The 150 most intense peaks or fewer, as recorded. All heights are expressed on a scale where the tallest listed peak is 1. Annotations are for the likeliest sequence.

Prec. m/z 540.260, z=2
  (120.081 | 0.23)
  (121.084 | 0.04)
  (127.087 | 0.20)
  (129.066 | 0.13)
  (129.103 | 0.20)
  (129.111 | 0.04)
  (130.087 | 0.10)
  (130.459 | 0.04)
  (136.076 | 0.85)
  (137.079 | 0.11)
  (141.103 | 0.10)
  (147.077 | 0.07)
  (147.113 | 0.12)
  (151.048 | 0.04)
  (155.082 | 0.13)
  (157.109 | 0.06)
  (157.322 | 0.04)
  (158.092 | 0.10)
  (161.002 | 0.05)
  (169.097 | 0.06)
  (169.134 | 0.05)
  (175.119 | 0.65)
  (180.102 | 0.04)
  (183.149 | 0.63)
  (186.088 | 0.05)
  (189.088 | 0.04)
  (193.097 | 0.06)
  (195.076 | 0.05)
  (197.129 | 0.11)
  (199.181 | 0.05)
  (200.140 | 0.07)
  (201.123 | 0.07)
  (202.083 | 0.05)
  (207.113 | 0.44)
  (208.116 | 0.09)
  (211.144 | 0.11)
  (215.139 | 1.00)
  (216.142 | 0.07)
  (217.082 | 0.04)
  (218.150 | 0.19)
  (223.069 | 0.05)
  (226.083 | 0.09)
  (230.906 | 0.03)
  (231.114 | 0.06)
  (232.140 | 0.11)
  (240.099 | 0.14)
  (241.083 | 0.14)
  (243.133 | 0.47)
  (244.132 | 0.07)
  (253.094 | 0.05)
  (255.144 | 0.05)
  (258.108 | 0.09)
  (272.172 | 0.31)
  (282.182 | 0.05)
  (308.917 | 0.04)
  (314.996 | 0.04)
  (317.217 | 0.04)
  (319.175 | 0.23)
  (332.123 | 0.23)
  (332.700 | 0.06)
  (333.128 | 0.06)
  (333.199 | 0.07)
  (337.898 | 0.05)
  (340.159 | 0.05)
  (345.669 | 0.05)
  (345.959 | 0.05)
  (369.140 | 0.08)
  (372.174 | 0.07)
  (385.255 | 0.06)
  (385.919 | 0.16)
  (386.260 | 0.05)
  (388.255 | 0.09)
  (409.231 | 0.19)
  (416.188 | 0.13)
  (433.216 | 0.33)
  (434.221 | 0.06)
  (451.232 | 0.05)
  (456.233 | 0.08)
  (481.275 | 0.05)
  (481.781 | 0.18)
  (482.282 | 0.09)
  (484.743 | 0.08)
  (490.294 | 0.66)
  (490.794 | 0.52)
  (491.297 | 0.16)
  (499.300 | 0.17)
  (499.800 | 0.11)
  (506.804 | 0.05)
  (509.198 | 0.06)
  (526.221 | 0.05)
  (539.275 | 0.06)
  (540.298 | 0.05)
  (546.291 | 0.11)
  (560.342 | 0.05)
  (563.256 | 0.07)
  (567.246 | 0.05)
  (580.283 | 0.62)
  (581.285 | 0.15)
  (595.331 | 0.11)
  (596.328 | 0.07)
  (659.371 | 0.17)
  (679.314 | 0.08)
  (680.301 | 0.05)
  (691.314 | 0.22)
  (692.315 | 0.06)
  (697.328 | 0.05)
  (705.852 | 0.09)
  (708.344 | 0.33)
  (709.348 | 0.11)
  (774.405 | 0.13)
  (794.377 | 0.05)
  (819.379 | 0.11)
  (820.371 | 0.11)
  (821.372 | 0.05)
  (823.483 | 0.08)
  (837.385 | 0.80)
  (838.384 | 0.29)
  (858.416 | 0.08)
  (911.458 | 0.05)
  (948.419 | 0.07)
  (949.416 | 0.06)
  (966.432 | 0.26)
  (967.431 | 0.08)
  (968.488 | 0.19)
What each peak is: 120.081 imm(F); 121.084 imm(F)+i; 157.109 y1-18; 158.092 y1-17; 175.119 y1; 215.139 a2; 216.142 a2+i; 232.140 y2; 243.133 b2; 319.175 y3; 345.669 y6-18^2; 372.174 b3; 416.188 y4-17; 433.216 y4; 434.221 y4+i; 563.256 y5-17; 580.283 y5; 581.285 y5+i; 691.314 y6-17; 692.315 y6-17+i; 708.344 y6; 709.348 y6+i; 819.379 y7-18; 837.385 y7; 838.384 y7+i; 948.419 y8-18; 949.416 y8-18+i; 966.432 y8; 967.431 y8+i
Candidate: LEEQFNSGR
Assignment confidence: confident, 99%
Mods: none | Elemental formula: C45H70N14O17 | Calculated monoisotopic mass: 1078.5043 Da | Explained intensity: 39% | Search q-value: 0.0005 | From protein: 40S ribosomal protein S8 (PTSG_03287, F2U4R4) | Protein positions: 155-163 | Measured neutral mass: 1078.505 Da | Residues whose order the peaks leave open: none

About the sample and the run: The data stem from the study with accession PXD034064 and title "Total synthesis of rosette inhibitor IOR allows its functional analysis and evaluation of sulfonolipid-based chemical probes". The digesting enzyme was trypsin.